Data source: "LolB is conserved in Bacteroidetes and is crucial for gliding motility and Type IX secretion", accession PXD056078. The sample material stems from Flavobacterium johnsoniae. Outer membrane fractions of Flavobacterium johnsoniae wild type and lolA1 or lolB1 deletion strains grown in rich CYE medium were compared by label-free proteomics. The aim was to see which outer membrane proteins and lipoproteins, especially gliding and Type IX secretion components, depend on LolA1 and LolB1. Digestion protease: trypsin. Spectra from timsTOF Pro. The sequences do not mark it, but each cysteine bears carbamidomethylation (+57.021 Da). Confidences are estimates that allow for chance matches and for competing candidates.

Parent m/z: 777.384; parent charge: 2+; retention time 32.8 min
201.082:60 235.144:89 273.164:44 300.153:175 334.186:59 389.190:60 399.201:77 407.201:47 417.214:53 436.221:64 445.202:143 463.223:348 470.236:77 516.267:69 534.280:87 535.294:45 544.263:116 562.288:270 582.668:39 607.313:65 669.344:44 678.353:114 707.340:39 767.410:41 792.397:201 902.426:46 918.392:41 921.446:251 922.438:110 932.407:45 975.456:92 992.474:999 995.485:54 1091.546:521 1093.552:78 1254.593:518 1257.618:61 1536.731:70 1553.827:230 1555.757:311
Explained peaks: 407.201 (y3), 607.313 (y5), 678.353 (y6), 792.397 (y7), 921.446 (y8), 992.474 (y9), 1091.546 (y10), 1254.593 (y11), 300.153 (b3), 463.223 (b4), 562.288 (b5), 389.190 (y3-H2O), 975.456 (y9-NH3), 445.202 (b4-H2O)
Interpretation: EAVYVAENASLEMK (99%)
Modified residues: none
Molecular formula: C67H108N16O24S
Monoisotopic mass: 1552.7443 Da
Explained intensity: 65%